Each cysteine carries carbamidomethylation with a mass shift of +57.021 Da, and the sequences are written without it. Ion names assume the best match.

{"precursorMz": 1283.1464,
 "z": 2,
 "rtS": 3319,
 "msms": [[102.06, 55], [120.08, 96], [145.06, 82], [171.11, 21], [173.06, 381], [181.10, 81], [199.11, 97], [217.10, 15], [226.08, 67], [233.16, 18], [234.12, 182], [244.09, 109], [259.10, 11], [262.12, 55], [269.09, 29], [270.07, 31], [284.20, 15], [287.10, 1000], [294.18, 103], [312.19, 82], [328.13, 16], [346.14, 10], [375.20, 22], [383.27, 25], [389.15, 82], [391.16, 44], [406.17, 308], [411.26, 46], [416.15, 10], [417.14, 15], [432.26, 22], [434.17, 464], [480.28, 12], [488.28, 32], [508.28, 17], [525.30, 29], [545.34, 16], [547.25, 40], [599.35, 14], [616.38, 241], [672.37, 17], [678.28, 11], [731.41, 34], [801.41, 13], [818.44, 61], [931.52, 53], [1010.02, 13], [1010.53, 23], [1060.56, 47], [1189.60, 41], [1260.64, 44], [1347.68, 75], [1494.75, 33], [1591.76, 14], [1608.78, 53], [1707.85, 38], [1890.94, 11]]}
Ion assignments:
y(3)+: 432.26
y(4)+: 545.34
y(5)+: 616.38
y(6)+: 731.41
y(7)+: 818.44
y(8)+: 931.52
y(9)+: 1060.56
y(10)+: 1189.60
y(11)+: 1260.64
y(12)+: 1347.68
y(13)+: 1494.75
y(14)+: 1608.78
y(15)+: 1707.85
y(18)++: 1010.02
b(1)+: 173.06
b(2)+: 287.10
b(3)+: 434.17
b(4)+: 547.25
y(5)-NH3+: 599.35
y(7)-NH3+: 801.41
y(14)-NH3+: 1591.76
b(2)-H2O+: 269.09
b(2)-NH3+: 270.07
b(3)-H2O+: 416.15
b(3)-NH3+: 417.14
a(1)+: 145.06
a(2)+: 259.10
a(3)+: 406.17
int(PT-CO): 171.11
int(PT-H2O): 181.10
int(PT): 199.11
int(NF-CO): 234.12
int(NF): 262.12
int(IPT-H2O): 294.18
int(IPT): 312.19
int(NFI): 375.20
int(PTIV): 411.26
int(PTIVN): 525.30
int(PTIVNF): 672.37
imm. E: 102.06
imm. F: 120.08
y(18)++ M+1: 1010.53
First choice: [+43.0058]-ENFIPTIVNFSAEEISDAIREK (0.99)
Modified residues: carbamylation on the N-terminus; Theoretical neutral mass: 2564.2758 Da; Matched intensity: 89%; Observed mass: 2564.278 Da; Order taken from the database: P5-I7, R20-K22

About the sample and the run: Organism: Homo sapiens. Conditions of this sample: clinical group: histologically normal; time: fetal; material: ovary; extract: basic reversed-phase peptide fractionation; method: basic reversed-phase fractionation, LTQ Orbitrap Velos; fraction: 14. Digestion was done with trypsin. Fragmented using HCD.